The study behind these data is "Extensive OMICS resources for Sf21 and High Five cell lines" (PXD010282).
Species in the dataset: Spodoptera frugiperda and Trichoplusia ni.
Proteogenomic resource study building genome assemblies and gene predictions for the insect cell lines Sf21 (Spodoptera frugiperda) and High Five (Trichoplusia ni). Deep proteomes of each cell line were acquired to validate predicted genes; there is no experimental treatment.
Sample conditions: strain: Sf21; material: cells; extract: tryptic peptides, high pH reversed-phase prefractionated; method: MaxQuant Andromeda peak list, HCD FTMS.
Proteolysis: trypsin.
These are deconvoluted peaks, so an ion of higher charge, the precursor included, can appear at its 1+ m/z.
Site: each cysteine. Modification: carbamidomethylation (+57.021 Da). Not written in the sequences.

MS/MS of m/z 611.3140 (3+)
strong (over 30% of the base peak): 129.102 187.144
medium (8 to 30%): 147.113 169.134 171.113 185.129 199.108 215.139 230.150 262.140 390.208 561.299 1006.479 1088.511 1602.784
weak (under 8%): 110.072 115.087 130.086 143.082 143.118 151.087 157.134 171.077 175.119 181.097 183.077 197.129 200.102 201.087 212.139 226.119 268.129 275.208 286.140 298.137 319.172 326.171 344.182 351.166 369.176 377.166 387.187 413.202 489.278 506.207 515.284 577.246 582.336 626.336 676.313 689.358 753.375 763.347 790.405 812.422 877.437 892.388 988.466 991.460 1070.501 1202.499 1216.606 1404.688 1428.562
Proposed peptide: KTPTSTKPVESVAEDDK [high, 99%]
Chemical formula: C77H130N20O31 | Theoretical neutral mass: 1830.9211 Da | Measured neutral mass: 1830.920 Da
Labelled peaks:
y1-H2O: 129.102
y1-NH3: 130.086
y1: 147.113
b2-H2O: 212.139
b2: 230.150
y2: 262.140
int PTS-H2O: 268.129
int PTS: 286.140
int PVE: 326.171
y3: 377.166
int TPTS: 387.187
int PVES: 413.202
y4: 506.207
b5: 515.284
y5: 577.246
y6: 676.313
y14++: 753.375
y7: 763.347
y8: 892.388
y9: 991.460
y10-H2O: 1070.501
y10: 1088.511
y11: 1216.606
y13: 1404.688
y15: 1602.784